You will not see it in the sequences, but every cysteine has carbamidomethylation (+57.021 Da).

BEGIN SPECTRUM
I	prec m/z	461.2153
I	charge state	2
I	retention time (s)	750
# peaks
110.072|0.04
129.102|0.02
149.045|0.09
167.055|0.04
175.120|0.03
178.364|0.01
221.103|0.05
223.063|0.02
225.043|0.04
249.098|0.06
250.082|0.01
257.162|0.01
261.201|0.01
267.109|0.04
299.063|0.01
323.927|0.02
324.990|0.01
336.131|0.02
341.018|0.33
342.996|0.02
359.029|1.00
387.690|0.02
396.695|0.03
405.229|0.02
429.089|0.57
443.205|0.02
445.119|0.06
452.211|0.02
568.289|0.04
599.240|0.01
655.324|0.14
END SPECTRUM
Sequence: EHSYMVR
Certainty: almost certain, 99%
Could also be: n/a
Modified residues: none
Elemental formula: C39H60N12O12S
Share of listed intensity explained: 16%
Bond coverage: 5 of 6
Protein match: Hemerythrin-like domain-containing protein (VC_2358, Q9KPK9)
Position in protein: 39-45
Annotation: 175.120 -> y1 | 405.229 -> y3 | 568.289 -> y4 | 655.324 -> y5 | 396.695 -> y6(2+) | 267.109 -> b2 | 257.162 -> y2-NH3 | 387.690 -> y6-H2O(2+) | 249.098 -> b2-H2O | 336.131 -> b3-H2O | 452.211 -> p-H2O(2+) | 110.072 -> imm H

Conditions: This sample is of Vibrio cholerae O1 biovar El Tor str. N16961 origin. Conditions of this sample: strain: N16961; material: membrane fraction; fraction: gel band 10. The proteins had been digested by trypsin. These spectra were measured on Orbitrap Fusion Lumos.